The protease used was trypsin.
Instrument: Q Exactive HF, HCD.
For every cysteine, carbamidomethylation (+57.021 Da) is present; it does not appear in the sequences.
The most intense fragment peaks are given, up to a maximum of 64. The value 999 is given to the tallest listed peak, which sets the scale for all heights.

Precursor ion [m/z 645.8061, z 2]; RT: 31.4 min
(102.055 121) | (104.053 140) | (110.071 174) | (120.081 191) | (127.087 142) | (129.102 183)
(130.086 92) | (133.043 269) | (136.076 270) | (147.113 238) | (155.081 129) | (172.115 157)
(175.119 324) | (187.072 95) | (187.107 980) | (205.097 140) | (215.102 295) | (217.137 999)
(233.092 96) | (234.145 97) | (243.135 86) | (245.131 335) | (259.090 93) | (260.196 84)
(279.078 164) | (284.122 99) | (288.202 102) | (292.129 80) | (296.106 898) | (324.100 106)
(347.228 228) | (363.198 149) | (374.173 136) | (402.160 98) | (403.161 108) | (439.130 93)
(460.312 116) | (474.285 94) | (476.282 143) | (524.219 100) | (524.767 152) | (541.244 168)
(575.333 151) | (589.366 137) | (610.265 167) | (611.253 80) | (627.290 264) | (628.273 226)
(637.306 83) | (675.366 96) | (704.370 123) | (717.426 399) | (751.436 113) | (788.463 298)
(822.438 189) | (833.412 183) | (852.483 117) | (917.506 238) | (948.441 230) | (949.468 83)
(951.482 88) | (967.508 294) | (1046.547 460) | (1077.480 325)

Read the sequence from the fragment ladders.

The precursor appears at m/z 645.8061 with charge 2+; its neutral mass is 1289.598 Da.

y fragments, read from the C-terminus, starting with one water and one proton (19.018):
y1 147.113: +128.095 = K
y2 260.196: +113.083 = L/I
y3 347.228: +87.032 = S
y4 460.312: +113.084 = L/I
y6 751.436: +291.124 = tentatively Q + Y, order unknown
y7 852.483: +101.047 = T
y8 967.508: +115.025 = D
From: last y ion; to: whole peptide (MH+); difference: 323.10 = tentatively C(+57.02) + Y, order unknown

For the b series, read from the N-terminus and start from a proton (1.007):
b2 324.100: +323.093 = tentatively C(+57.02) + Y, order unknown
b3 439.130: +115.030 = D

That gives {323.093}DT{291.124}LSLK; these steps do not settle the rest. Mass does not tell L from I, so L stands for either.

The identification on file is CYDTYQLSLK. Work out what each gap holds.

- C[Carbamidomethyl]Y: calculated 323.094, observed 323.093
- YQ: calculated 291.122, observed 291.124
The peptide's calculated mass is 1289.596 Da.

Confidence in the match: very strong
Annotated peaks: y1 = 147.113, y2 = 260.196, y3 = 347.228, y4 = 460.312, y6 = 751.436, y7 = 852.483, y8 = 967.508, b2 = 324.100, b3 = 439.130, y1-H2O = 129.102, y1-NH3 = 130.086, a1 = 133.043, a2 = 296.106, Imm-Y = 136.076